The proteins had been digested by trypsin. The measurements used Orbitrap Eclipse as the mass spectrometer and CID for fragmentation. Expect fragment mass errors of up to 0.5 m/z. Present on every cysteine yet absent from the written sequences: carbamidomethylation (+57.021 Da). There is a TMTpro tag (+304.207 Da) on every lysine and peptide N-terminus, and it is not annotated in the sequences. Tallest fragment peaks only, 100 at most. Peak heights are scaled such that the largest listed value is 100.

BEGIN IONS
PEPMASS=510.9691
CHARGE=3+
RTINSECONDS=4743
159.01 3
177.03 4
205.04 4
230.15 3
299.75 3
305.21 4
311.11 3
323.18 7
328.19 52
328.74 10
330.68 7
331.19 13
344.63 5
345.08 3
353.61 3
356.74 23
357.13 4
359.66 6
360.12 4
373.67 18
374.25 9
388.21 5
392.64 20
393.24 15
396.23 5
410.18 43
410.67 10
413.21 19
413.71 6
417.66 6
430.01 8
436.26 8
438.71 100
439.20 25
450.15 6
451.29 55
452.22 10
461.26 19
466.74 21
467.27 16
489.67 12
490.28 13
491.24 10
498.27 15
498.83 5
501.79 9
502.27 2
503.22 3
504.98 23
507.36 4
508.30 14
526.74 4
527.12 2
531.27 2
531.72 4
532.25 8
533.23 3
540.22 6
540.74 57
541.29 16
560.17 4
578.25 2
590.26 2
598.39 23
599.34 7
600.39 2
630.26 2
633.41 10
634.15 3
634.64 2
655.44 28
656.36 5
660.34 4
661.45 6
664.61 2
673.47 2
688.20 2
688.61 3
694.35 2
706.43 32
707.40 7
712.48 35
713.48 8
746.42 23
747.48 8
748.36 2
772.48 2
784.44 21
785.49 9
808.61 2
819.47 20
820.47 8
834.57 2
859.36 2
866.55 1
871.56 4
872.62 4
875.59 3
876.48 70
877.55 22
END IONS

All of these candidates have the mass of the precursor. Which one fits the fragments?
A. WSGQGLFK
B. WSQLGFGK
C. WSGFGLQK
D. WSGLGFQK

Candidate B: WSQLGFGK.

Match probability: 99%
Peak labels: 451.29 (y1); 508.30 (y2); 655.44 (y3); 328.19 (y3++); 712.48 (y4); 356.74 (y4++); 413.21 (y5++); 706.43 (b3); 819.47 (b4); 410.18 (b4++); 876.48 (b5); 438.71 (b5++); 540.74 (b7++); 504.98 (parent-H2O+++); 159.01 (immonium W); 452.22 (y1 iso1); 656.36 (y3 iso1); 707.40 (b3 iso1); 713.48 (y4 iso1); 820.47 (b4 iso1); 877.55 (b5 iso1)